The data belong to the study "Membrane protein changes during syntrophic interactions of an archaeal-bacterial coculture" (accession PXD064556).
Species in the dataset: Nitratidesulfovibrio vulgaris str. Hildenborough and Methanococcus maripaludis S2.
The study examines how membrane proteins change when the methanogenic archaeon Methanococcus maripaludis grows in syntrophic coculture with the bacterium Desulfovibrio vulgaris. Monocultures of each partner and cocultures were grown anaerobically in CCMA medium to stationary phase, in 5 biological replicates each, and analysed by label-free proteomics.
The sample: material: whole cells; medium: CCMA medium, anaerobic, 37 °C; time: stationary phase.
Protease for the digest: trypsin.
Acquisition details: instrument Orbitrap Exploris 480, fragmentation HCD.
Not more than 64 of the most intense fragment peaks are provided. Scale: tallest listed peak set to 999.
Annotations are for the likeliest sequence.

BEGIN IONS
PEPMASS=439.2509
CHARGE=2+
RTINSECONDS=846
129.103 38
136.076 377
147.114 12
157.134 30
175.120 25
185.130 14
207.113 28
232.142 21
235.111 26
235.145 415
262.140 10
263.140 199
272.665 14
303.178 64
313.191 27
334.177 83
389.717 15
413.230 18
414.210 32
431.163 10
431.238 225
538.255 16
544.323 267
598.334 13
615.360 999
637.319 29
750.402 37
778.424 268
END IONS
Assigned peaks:
y1 +R 175.12
y2 +G 232.14
y3 +A 303.18
y4 +Q 431.24
y5 +I 544.32
y5^2 272.67
y6 +A 615.36
y7 +Y 778.42
y7^2 389.72
b2 +VY 263.14
b3 +A 334.18
y4-H2O 413.23
y4-NH3 414.21
y6-NH3 598.33
a2 235.15
internal AI-CO 157.13
internal AI 185.13
internal AIQ 313.19
imm Y 136.08
Possible peptides: {"VYAIQAGR": 0.99}
Modified residues: none; Monoisotopic mass: 876.4818 Da; Error: +6.3 ppm; Explained intensity: 94%; Protein: Ribonuclease Y (rny, Q728D2); Protein's organism: Nitratidesulfovibrio vulgaris; Observed mass: 876.487 Da; Order not fixed by the main ion series: none